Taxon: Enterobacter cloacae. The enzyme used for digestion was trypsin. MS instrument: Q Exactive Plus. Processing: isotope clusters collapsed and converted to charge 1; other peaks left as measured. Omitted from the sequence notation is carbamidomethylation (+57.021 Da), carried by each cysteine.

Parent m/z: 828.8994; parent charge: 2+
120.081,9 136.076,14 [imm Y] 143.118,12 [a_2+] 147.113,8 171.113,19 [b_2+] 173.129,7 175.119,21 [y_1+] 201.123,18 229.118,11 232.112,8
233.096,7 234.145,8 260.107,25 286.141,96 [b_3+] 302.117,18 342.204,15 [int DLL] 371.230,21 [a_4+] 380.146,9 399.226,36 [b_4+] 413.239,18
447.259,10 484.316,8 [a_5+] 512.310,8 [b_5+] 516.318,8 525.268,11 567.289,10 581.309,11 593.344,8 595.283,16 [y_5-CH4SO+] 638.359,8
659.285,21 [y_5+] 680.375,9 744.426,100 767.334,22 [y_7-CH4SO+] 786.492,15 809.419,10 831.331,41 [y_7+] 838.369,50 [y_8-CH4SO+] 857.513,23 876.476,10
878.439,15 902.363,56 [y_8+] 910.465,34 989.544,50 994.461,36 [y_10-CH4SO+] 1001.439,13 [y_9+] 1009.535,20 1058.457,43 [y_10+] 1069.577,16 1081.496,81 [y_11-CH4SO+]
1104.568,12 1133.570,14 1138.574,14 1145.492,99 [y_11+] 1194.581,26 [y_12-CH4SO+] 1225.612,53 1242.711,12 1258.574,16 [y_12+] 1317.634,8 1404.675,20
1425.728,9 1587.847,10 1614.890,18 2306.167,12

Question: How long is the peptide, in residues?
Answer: 16 residues.

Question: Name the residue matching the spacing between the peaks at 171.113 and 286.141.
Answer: The two peaks differ by 115.028; this matches aspartate (D), residue mass 115.027.

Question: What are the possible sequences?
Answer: AVDLLSGVAGDSM[+15.9949]SYR
P(correct): 0.99

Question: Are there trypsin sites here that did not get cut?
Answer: No site was missed.

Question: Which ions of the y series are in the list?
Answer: y1, y5, y7, y8, y9, y10, y11 and y12.